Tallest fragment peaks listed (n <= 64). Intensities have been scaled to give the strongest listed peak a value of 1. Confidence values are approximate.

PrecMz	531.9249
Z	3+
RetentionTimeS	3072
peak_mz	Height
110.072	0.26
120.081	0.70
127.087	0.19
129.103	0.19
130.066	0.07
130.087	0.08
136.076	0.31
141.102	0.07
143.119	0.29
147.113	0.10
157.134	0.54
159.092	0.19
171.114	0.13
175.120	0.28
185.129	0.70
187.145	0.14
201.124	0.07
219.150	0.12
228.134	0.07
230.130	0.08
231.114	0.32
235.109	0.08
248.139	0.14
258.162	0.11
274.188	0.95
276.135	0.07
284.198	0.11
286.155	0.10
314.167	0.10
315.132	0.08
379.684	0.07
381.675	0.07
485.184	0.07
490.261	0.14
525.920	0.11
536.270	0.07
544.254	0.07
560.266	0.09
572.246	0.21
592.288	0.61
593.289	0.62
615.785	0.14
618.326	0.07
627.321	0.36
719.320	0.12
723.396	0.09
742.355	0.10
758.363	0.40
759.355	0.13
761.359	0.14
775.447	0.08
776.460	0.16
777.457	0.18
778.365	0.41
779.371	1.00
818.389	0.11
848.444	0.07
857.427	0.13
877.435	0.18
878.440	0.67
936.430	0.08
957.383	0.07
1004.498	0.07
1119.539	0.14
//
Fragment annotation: 274.188: y2, 120.081: F immonium, 758.363: y6, 627.321: y5, 175.120: y1, 110.072: H immonium, 572.246: b5-H2O, 490.261: y4, 1119.539: y9, 615.785: y10-NH3++, 248.139: a2, 857.427: y7, 719.320: b6-H2O, 818.389: b7-H2O, 525.920: precursor-H2O+++, 314.167: y5++, 560.266: y9++, 315.132: internal-AQD, 379.684: y6++, 276.135: b2, 1004.498: y8, 485.184: internal-MHTD
Matches: {"QFAQDFVMHTDVR": "very strong"}
Mods: none
Formula: C70H104N20O21S
Explained intensity: 35%
Cleavages seen: 9 of 12
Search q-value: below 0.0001
Taxon: Homo sapiens
Precursor neutral mass: 1592.753 Da
Order not shown by the fragments: Q1-F2, A3-Q4, T10-D11
Another precursor seems to contribute: AIVWGMQTR (2+, m/z 531.29): 185.129: b2, 284.198: b3, 592.288: y5, 778.365: y6, 877.435: y7

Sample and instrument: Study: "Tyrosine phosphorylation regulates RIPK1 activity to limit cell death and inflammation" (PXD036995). The sample was prepared from Homo sapiens. The study asks how tyrosine phosphorylation of RIPK1 regulates TNF-induced cell death and inflammation. For the proteomics part, Flag-tagged human RIPK1 was overexpressed in HEK293T cells and immunoprecipitated to identify associated proteins, including candidate kinases, by LC-MS/MS of excised gel bands. Experimental condition: strain: HEK293T; material: cells; genotype: overexpression of Flag-tagged human RIPK1; treatment: anti-Flag pull-down of Flag-RIPK1; extract: anti-Flag immunoprecipitate, in-gel tryptic digest. Digestion enzyme: trypsin. Instrument and fragmentation method: Orbitrap Fusion, HCD.